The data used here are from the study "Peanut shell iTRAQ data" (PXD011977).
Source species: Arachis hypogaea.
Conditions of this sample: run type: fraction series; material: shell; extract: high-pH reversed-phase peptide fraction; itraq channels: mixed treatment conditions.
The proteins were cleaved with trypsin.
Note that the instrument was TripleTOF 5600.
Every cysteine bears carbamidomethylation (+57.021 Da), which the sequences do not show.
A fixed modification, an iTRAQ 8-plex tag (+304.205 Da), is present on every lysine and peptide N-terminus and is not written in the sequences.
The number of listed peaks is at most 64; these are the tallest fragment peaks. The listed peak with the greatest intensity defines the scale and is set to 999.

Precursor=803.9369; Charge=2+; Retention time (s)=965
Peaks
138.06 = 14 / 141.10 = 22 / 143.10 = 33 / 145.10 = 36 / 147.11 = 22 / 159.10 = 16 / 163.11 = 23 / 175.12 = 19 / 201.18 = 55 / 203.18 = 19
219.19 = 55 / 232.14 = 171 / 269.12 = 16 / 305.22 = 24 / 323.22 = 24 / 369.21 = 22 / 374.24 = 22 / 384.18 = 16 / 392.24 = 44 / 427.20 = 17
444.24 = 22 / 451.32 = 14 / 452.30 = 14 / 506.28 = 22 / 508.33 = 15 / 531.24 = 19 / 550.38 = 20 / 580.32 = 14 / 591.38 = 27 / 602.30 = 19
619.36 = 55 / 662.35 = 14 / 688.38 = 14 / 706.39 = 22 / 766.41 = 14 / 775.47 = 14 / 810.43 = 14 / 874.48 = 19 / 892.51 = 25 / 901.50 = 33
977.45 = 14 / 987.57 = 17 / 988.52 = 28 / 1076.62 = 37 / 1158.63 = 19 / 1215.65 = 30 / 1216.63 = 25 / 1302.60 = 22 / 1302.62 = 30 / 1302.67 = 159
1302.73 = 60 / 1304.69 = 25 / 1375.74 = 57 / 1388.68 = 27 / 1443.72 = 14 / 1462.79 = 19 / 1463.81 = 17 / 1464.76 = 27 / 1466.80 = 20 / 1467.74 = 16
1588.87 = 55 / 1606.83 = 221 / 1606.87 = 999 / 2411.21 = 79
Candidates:
* SGGLSVSLASPDGR (99%)
Chemical formula: C60[13C]7H115N20[15N]O24
Precursor error: -2.3 ppm
Explained intensity: 53%
Cleavages seen: 10 of 13
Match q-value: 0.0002
Protein: AT-hook motif nuclear-localized protein (Ahy_A02g010081, A0A445EJ42)
Residues: 232-245
Precursor neutral mass: 1605.859 Da
Order not shown by the fragments: V6-S7, S10-D12
Peaks accounted for: [(175.12, "y1"), (232.14, "y2"), (602.30, "y6"), (988.52, "y10"), (1158.63, "y12"), (1215.65, "y13"), (392.24, "b1"), (506.28, "b3"), (619.36, "b4"), (706.39, "b5"), (892.51, "b7"), (1076.62, "b9"), (1375.74, "b12"), (427.20, "y4-NH3"), (688.38, "b5-H2O"), (874.48, "b7-H2O"), (987.57, "b8-H2O"), (591.38, "a4"), (1606.87, "p")]